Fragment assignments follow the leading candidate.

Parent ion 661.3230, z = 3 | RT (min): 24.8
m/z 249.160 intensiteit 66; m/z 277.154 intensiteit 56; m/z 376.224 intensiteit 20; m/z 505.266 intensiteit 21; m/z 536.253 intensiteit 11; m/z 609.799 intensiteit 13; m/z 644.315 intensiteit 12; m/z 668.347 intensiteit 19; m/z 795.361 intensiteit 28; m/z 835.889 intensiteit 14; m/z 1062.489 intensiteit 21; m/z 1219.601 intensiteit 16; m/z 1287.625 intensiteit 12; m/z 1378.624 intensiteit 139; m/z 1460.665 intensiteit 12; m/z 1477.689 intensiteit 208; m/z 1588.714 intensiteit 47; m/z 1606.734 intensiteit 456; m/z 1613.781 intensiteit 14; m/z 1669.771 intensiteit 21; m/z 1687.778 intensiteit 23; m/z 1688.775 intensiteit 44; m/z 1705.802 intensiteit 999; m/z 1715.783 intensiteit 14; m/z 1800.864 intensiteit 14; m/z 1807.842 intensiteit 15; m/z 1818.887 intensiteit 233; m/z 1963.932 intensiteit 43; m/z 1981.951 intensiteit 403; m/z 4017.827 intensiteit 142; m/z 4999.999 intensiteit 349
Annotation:
mz,ion
1705.802,y13
1606.734,y12
1981.951,prec
1818.887,y14
1477.689,y11
1378.624,y10
249.160,a2
277.154,b2
1588.714,y12-H2O
1688.775,y13-NH3
795.361,y12-NH3++
1687.778,y13-H2O
505.266,b4
1062.489,y8
376.224,b3
668.347,y5
1807.842,b14
835.889,b13++
1800.864,y14-H2O
609.799,y9++
1460.665,y11-NH3
536.253,y12+++
Top candidate: YLVEVC(cam)RPC(cam)HNEIHR
Conf.: 99%
Other candidates: none
Molecular formula: C84H132N28O24S2 | Share of listed intensity explained: 82% | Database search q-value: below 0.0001 | Observed mass: 1980.947 Da | Order not fixed by the main ion series: P8-H10, N11-I13

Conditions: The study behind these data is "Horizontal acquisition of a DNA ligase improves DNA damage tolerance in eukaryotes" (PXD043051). The sample analysed here came from Adineta vaga. Conditions of this sample: material: whole animal soluble protein extract. The peptides come from proteins digested with trypsin. Recorded on timsTOF Pro.